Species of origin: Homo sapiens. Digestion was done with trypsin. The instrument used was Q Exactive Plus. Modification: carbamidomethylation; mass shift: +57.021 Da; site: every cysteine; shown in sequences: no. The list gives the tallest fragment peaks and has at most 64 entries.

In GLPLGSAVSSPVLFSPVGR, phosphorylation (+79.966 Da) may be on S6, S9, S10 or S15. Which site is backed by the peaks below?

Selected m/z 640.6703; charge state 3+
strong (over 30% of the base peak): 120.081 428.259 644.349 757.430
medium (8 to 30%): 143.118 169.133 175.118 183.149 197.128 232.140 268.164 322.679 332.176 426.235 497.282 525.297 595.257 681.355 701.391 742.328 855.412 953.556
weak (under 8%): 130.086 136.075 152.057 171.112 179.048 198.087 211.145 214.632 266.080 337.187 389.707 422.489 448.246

Supporting ion data: y5 at 595.257, y6 at 742.328 and y7 at 855.412. Fit: S15, not S10. The signal assigned to y5 at 595.257, y6 at 742.328 and y7 at 855.412 is compatible with S15 and not with S9. Placement on S15 fits b6 at 525.297, y6 at 742.328 and y7 at 855.412; placement on S6 does not. S15 bears the modification, and the peptide is GLPLGSAVSSPVLFS(ph)PVGR.

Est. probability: 0.99
Fragment ions:
| m/z | ion |
|---|---|
| 644.35 | y6-H3PO4 |
| 757.43 | y7-H3PO4 |
| 428.26 | y4 |
| 120.08 | immonium F |
| 497.28 | y5-H3PO4 |
| 855.41 | y7 |
| 169.13 | internal-PV-CO |
| 143.12 | a2 |
| 953.56 | y9-H3PO4 |
| 268.16 | b3 |
| 525.30 | b6 |
| 426.24 | internal-PLGSA |
| 197.13 | internal-PV |
| 175.12 | y1 |
| 232.14 | y2 |
| 742.33 | y6 |
| 322.68 | y6-H3PO4(2+) |
| 595.26 | y5 |
| 183.15 | internal-LP-CO |
| 171.11 | b2 |
| 214.63 | y4(2+) |
| 211.15 | internal-LP |